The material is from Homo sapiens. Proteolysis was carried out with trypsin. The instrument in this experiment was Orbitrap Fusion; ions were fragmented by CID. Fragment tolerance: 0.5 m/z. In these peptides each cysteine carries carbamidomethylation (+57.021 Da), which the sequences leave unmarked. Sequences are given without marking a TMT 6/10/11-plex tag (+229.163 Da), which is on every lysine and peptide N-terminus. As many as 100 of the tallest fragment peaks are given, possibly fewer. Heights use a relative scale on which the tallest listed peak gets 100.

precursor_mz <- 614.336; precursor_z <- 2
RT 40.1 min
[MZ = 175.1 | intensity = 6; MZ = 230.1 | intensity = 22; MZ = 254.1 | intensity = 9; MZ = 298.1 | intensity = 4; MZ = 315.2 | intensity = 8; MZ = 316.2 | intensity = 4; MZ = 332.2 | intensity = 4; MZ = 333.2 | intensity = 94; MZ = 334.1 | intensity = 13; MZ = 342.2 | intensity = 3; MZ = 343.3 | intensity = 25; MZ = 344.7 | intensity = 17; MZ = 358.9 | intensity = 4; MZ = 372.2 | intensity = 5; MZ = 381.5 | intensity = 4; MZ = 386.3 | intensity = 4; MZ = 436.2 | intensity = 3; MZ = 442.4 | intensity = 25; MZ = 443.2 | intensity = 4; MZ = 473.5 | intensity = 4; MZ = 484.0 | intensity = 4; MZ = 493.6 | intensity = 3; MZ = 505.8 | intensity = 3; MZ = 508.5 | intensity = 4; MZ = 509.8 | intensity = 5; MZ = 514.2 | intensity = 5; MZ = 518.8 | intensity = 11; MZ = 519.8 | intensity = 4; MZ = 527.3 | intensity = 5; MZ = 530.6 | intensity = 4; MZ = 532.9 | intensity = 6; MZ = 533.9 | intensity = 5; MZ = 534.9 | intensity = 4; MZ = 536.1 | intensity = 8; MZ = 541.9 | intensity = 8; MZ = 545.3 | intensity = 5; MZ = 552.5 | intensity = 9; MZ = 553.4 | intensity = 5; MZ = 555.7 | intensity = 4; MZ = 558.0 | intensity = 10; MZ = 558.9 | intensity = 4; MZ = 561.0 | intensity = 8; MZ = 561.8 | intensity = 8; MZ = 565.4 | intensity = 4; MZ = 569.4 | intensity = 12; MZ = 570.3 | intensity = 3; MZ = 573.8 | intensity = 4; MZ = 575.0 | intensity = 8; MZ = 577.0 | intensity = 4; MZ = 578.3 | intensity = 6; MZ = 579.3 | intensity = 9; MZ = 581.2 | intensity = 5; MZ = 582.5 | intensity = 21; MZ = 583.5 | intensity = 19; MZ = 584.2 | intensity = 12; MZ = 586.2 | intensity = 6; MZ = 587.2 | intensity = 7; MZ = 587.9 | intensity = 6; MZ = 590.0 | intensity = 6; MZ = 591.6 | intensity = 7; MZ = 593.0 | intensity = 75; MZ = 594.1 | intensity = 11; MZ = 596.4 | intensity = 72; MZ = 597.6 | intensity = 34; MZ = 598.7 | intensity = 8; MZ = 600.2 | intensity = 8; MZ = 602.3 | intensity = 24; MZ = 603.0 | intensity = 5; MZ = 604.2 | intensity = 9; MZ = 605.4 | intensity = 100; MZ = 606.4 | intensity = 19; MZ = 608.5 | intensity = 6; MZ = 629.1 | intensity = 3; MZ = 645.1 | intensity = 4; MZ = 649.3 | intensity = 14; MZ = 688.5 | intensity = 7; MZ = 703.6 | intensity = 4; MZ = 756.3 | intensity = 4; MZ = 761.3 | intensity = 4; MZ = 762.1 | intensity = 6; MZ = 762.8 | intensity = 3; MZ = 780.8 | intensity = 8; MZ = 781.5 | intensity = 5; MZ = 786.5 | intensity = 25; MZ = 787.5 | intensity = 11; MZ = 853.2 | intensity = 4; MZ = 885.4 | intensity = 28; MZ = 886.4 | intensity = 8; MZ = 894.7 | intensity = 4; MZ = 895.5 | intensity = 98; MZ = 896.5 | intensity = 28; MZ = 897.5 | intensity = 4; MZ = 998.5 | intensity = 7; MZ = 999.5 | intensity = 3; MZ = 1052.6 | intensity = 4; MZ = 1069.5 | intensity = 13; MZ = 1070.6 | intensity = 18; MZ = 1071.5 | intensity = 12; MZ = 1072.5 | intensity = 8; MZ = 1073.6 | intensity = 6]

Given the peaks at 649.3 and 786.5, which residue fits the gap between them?
gap=137.2; residue=histidine (H); residue mass=137.1

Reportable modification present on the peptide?
No, none.

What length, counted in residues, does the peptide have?
9 residues.

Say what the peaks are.
605.4 (prec-H2O²⁺), 895.5 (b6), 333.2 (y3), 885.4 (y8), 896.5 (b6+i), 786.5 (y7), 343.3 (b1), 442.4 (b2), 649.3 (y6), 787.5 (y7+i), 579.3 (b3), 886.4 (y8+i), 175.1 (y1), 545.3 (y5-NH3)

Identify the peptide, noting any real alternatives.
LVHSNDGTR
Est. probability: 99%
Could also be: nothing close

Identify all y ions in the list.
y1, y3, y6, y7 and y8.

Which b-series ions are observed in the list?
b1, b2, b3 and b6.